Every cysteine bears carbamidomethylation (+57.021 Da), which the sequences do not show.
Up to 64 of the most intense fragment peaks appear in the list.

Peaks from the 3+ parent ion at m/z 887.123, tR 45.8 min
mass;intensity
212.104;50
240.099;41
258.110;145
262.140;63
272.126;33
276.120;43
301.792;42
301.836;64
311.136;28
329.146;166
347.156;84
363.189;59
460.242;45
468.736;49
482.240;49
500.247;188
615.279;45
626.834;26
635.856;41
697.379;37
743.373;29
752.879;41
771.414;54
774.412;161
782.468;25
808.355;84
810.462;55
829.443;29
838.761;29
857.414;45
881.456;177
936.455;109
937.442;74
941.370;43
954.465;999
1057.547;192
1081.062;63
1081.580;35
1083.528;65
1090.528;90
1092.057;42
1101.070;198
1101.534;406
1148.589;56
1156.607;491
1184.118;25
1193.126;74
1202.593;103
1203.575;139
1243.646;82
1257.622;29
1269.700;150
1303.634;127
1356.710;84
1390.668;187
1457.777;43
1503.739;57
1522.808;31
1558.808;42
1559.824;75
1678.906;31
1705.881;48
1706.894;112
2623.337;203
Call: SSTALSARPWVLSTTFPNKDHTDK, high, 99%
Elemental formula: C117H183N33O38; Backbone bonds with an ion: 17 of 23; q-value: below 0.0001; Taxon: Sordaria macrospora; Measured neutral mass: 2658.347 Da; Order not fixed by the main ion series: S1-T3, S6-R8, P9-W10, D23-K24
Interpreted peaks: 262.140 -> y2, 363.189 -> y3, 500.247 -> y4, 615.279 -> y5, 743.373 -> y6, 857.414 -> y7, 954.465 -> y8, 1101.534 -> y9, 1202.593 -> y10, 1303.634 -> y11, 1390.668 -> y12, 1503.739 -> y13, 276.120 -> b3, 347.156 -> b4, 460.242 -> b5, 774.412 -> b8, 1057.547 -> b10, 1156.607 -> b11, 1269.700 -> b12, 1356.710 -> b13, 1457.777 -> b14, 1558.808 -> b15, 1705.881 -> b16, 482.240 -> y4-H2O, 936.455 -> y8-H2O, 937.442 -> y8-NH3, 468.736 -> y8-H2O++, 1083.528 -> y9-H2O, 1092.057 -> y19-NH3++, 1148.589 -> y20-NH3++, 1184.118 -> y21-NH3++, 258.110 -> b3-H2O, 329.146 -> b4-H2O, 626.834 -> b12-NH3++, 771.414 -> b15-NH3++, 881.456 -> prec-NH3+++, 212.104 -> int. PN, 1559.824 -> b15 isotope

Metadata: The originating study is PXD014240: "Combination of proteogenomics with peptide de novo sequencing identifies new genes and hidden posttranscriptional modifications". Sample: Sordaria macrospora. The digest was prepared with trypsin.